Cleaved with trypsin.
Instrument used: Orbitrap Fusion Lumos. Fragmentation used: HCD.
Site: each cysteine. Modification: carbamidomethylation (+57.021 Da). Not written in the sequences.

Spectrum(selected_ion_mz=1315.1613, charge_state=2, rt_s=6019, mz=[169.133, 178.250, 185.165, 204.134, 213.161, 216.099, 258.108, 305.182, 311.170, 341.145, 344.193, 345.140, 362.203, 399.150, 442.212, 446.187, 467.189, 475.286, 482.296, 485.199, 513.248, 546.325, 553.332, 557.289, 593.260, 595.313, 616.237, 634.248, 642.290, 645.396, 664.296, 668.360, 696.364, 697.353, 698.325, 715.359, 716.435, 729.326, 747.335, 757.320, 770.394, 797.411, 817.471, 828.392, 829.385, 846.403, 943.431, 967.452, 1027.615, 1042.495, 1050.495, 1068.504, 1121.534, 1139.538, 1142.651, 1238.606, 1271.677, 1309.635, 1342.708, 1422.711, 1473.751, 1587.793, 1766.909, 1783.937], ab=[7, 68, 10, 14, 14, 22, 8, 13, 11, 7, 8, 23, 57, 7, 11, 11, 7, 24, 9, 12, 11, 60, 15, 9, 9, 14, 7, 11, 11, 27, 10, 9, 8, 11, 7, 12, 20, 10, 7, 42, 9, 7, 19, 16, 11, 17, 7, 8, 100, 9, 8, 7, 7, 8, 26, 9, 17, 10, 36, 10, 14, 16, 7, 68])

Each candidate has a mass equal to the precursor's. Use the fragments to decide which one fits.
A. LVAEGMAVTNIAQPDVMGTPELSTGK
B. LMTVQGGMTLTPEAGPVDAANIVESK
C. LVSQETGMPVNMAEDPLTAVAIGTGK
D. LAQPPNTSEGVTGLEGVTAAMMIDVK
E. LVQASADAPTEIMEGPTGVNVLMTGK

LVSQETGMPVNMAEDPLTAVAIGTGK, option C.

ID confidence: 99%
Ions assigned: a2 = 185.17, y2 = 204.13, b2 = 213.16, int. SQ = 216.10, int. QE = 258.11, y3 = 305.18, int. PVN = 311.17, y4-H2O = 344.19, int. SQE = 345.14, y4 = 362.20, int. MPVN = 442.21, int. SQET = 446.19, y5 = 475.29, int. PLTAV = 482.30, int. PVNMA = 513.25, y6 = 546.33, int. PLTAVA = 553.33, b5 = 557.29, int. PVNMAE = 642.29, y7 = 645.40, b7-H2O = 697.35, b7-NH3 = 698.33, b7 = 715.36, y8 = 716.44, y9 = 817.47, b8-H2O = 828.39, b8-NH3 = 829.39, b8 = 846.40, y11 = 1027.62, b11-NH3 = 1139.54, y12 = 1142.65, y13 = 1271.68, y14 = 1342.71, y15 = 1473.75, y16 = 1587.79, y18-NH3 = 1766.91, y18 = 1783.94